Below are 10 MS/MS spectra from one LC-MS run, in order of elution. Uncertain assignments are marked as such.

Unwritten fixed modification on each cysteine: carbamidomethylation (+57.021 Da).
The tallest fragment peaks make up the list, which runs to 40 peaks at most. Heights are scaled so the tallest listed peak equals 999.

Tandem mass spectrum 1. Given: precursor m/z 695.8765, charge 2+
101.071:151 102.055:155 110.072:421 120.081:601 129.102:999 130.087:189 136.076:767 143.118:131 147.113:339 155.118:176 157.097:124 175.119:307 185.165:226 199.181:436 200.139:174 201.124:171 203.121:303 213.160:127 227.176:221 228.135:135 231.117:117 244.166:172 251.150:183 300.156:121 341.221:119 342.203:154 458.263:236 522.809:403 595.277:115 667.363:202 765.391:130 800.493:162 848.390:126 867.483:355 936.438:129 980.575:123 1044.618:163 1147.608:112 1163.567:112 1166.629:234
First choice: VMDPFTLKPVDK selected as M+1
Confidence: fairly high
Other possibilities: n/a
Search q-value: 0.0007
Precursor neutral mass: 1389.738 Da (M+1 peak)
Stretches of unproven order: V1-M2, P4-F5, T6-K8, P9-D11
Labelled peaks: 129.10 y1-H2O; 120.08 F immonium; 522.81 y9++; 147.11 y1; 203.12 a2; 458.26 y4; 130.09 y1-NH3; 1044.62 y9; 800.49 y7; 341.22 y6-H2O++; 231.12 b2

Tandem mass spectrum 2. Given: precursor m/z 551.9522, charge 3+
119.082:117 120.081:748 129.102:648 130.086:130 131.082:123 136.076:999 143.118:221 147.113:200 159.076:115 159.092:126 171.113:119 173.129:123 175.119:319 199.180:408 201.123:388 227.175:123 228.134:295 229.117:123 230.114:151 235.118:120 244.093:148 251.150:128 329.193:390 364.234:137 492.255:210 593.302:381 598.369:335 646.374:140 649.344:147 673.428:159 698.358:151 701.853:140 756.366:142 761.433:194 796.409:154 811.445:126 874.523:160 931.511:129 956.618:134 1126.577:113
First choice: LLHIEGSFYTYPGR selected as M+1
Confidence: high
Other possibilities: n/a
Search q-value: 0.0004
Precursor neutral mass: 1652.835 Da (M+1 peak)
Stretches of unproven order: I4-F8, P12-G13
Labelled peaks: 136.08 Y immonium; 120.08 F immonium; 199.18 a2; 329.19 y3; 593.30 y5; 175.12 y1; 492.26 y4; 756.37 y6; 364.23 b3; 251.15 internal-LH; 227.18 b2

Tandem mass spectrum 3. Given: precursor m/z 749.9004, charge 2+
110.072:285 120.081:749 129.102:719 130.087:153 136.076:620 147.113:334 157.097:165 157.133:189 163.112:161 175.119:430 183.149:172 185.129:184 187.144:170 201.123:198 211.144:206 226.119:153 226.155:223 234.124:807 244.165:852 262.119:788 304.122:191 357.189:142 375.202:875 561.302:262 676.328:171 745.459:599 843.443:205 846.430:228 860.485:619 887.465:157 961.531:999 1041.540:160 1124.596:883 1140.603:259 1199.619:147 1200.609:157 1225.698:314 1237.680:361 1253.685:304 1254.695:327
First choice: NFLYTN(deam)GTSVIIR
Confidence: high
Other possibilities: n/a
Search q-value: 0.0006
Precursor neutral mass: 1497.786 Da
Stretches of unproven order: N1-F2, G7-I12
Labelled peaks: 961.53 y9; 1124.60 y10; 375.20 b3; 234.12 a2; 262.12 b2; 120.08 F immonium; 136.08 Y immonium; 860.49 y8; 745.46 y7; 175.12 y1; 1237.68 y11; 357.19 b3-H2O

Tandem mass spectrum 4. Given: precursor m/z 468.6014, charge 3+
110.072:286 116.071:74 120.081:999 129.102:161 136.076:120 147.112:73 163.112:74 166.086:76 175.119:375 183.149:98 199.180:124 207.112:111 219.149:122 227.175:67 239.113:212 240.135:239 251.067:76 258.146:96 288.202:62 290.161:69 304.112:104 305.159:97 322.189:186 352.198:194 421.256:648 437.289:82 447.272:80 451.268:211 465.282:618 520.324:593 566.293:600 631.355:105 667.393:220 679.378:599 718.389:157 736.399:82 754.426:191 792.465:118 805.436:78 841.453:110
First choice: HTLLPSSFVVFR selected as M+1
Confidence: high
Other possibilities: n/a
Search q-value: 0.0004
Precursor neutral mass: 1402.782 Da (M+1 peak)
Stretches of unproven order: H1-T2
Labelled peaks: 120.08 F immonium; 421.26 y3; 465.28 b4; 520.32 y4; 175.12 y1; 110.07 H immonium; 667.39 y5; 239.11 b2; 352.20 b3; 754.43 y6; 322.19 y2; 718.39 b7-H2O; 199.18 internal-LL-CO; 841.45 y7; 631.36 b6-H2O; 305.16 y2-NH3; 437.29 a4; 736.40 b7; 447.27 b4-H2O; 227.18 internal-LL

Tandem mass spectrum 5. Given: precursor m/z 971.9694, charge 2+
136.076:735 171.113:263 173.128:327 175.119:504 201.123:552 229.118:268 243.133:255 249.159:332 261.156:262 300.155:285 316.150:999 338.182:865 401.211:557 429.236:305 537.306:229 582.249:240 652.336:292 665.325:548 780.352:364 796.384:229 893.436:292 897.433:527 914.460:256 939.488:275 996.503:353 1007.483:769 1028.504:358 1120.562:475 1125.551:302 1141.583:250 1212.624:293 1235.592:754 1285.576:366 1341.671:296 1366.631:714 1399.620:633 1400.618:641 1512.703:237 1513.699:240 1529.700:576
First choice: LGIEYMDINLDTYPER selected as M+1
Confidence: high
Other possibilities: n/a
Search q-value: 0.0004
Precursor neutral mass: 1941.924 Da (M+1 peak)
Stretches of unproven order: L1-G2, I3-E4, T12-Y13, P14-E15
Labelled peaks: 1007.48 y8; 1235.59 y10; 136.08 Y immonium; 1366.63 y11; 1529.70 y12; 401.21 y3; 665.33 y5; 175.12 y1; 1120.56 y9; 780.35 y6; 893.44 y7; 300.16 internal-GIE; 171.11 b2

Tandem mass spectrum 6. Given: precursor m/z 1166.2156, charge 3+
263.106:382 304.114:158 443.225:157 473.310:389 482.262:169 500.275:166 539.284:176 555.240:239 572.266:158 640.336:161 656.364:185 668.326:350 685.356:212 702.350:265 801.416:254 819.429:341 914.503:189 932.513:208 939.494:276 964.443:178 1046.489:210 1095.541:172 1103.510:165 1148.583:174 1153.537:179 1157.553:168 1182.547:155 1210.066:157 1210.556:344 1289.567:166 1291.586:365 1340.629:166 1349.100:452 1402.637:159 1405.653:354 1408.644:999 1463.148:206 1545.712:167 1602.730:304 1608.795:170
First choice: ANSGLELIDYNVDNFNLGHPEAFCSEDGAVVK selected as M+2
Confidence: fairly high
Other possibilities: n/a
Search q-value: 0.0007
Precursor neutral mass: 3495.625 Da (M+2 peak)
Stretches of unproven order: A1-L5, N11-V12, D13-L17, P20-E21, A22-F23, C24-D27, G28-K32
Labelled peaks: 1408.64 y13; 1349.10 y24++; 473.31 y5; 1291.59 y23++; 1405.65 y25++; 668.33 b7-NH3; 1602.73 y15; 555.24 b6-NH3; 685.36 b7; 964.44 y9; 1545.71 y14; 1103.51 y20++; 572.27 b6; 443.23 b5; 1210.07 y22++; 1182.55 y11

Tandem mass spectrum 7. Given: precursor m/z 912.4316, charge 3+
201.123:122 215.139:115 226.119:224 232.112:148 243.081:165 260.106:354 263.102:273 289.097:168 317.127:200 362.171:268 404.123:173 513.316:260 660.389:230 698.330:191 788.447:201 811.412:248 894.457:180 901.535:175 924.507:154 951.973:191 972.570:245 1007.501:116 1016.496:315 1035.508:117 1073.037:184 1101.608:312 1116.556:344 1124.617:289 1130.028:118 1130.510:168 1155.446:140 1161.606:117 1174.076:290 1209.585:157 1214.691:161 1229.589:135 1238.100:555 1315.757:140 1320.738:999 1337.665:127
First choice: VCGADSLEDQDSHPVSLILSCLYR selected as M+1
Confidence: high
Other possibilities: n/a
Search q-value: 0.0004
Precursor neutral mass: 2734.273 Da (M+1 peak)
Stretches of unproven order: V1-C2, Q10-H13, P14-V15, S16-L17, S20-R24
Labelled peaks: 1320.74 y11; 1238.10 y22++; 260.11 b2; 1116.56 y19++; 1016.50 y17++; 1174.08 y20++; 1124.62 y9; 811.41 y6; 317.13 b3; 951.97 y16++; 698.33 y5; 1073.04 y18++; 894.46 y15++; 404.12 internal-CGAD; 289.10 internal-CGA; 1209.59 y21++; 924.51 y7; 232.11 a2; 1229.59 y22-NH3++; 201.12 internal-SL; 1007.50 y17-H2O++

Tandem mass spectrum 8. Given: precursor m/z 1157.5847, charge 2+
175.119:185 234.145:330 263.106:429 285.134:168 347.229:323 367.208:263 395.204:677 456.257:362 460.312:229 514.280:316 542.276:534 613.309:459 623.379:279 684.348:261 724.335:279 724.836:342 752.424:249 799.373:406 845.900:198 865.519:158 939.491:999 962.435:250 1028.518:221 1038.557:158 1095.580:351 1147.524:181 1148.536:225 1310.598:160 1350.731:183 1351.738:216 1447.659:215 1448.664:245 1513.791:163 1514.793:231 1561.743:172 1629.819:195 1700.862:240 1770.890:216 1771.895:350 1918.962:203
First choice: SGIHFAADYGQSNVIEYLLSK selected as M+2
Confidence: low
Other possibilities: SGIHFAADYGQSNVIEYLISK selected as M+2 (low)
The I/L forms fit the peaks equally well.
Precursor neutral mass: 2313.155 Da (M+2 peak)
Labelled peaks (top candidate): 395.20 b4; 542.28 b5; 613.31 b6; 799.37 b8; 1771.90 y16 isotope; 724.84 b14++ isotope; 234.15 y2; 347.23 y3; 514.28 a5; 623.38 y5; 724.34 b14++; 367.21 a4; 684.35 b7; 962.44 b9; 752.42 y6; 1448.66 b14 isotope; 1514.79 y13 isotope; 460.31 y4; 1148.54 b11 isotope; 1351.74 y12 isotope; 1770.89 y16; 1447.66 b14; 1350.73 y12; 1147.52 b11; 285.13 internal-HF; 1513.79 y13

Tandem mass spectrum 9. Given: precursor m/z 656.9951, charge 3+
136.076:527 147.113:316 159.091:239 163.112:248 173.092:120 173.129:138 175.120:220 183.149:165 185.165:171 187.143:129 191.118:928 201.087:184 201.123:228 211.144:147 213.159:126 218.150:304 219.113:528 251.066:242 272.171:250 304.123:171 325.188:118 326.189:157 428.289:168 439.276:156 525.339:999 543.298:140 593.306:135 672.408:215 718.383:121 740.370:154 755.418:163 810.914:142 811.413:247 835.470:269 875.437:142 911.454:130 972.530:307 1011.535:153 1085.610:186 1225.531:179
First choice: FAEADYWLHYFPPLAK selected as M+1
Confidence: high
Other possibilities: n/a
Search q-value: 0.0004
Precursor neutral mass: 1967.963 Da (M+1 peak)
Stretches of unproven order: F1-A2, A4-W7, P13-L14
Labelled peaks: 525.34 y5; 191.12 a2; 219.11 b2; 136.08 Y immonium; 147.11 y1; 972.53 y8; 218.15 y2; 835.47 y7; 811.41 y13++ isotope; 159.09 W immonium; 201.12 y2-NH3; 672.41 y6; 1085.61 y9; 201.09 internal-AE; 428.29 y4; 183.15 internal-PL-CO; 211.14 internal-PL; 875.44 y14++; 810.91 y13++; 173.09 internal-AE-CO

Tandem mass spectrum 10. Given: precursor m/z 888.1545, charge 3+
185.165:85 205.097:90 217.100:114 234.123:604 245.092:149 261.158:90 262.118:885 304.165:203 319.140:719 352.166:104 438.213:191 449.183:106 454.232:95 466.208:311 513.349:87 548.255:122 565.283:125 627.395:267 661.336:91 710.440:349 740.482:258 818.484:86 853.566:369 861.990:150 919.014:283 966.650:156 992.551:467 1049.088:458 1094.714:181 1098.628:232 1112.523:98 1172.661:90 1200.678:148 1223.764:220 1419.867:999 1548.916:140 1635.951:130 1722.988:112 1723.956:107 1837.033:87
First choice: NFGFVIFNSSEPVEQILINRPIK selected as M+1
Confidence: high
Other possibilities: n/a
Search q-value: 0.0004
Precursor neutral mass: 2661.442 Da (M+1 peak)
Stretches of unproven order: N1-F2, P12-V13, R20-K23
Labelled peaks: 1419.87 y12; 262.12 b2; 319.14 b3; 234.12 a2; 992.55 y17++; 1049.09 y18++; 853.57 y7; 710.44 y12++; 466.21 b4; 919.01 y16++; 627.40 y5; 740.48 y6; 1098.63 y19++; 1223.76 y10; 304.17 internal-GFV; 438.21 a4; 1094.71 y9; 966.65 y8; 861.99 y15++; 245.09 b2-NH3; 1200.68 y21++; 1548.92 y13; 1635.95 y14; 565.28 b5; 548.26 b5-NH3; 1722.99 y15; 449.18 b4-NH3; 352.17 internal-FGF; 454.23 internal-PVEQ; 661.34 b6-NH3; 205.10 internal-FG; 513.35 y4; 1837.03 y16; 818.48 y14++

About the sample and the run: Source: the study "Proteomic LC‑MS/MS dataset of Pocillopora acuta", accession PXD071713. The sample was prepared from Pocillopora acuta. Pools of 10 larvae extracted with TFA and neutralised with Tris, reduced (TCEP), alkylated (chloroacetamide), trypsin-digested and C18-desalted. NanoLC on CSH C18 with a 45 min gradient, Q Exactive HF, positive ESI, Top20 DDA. Digested with trypsin. Spectra were recorded on Q Exactive HF using HCD fragmentation.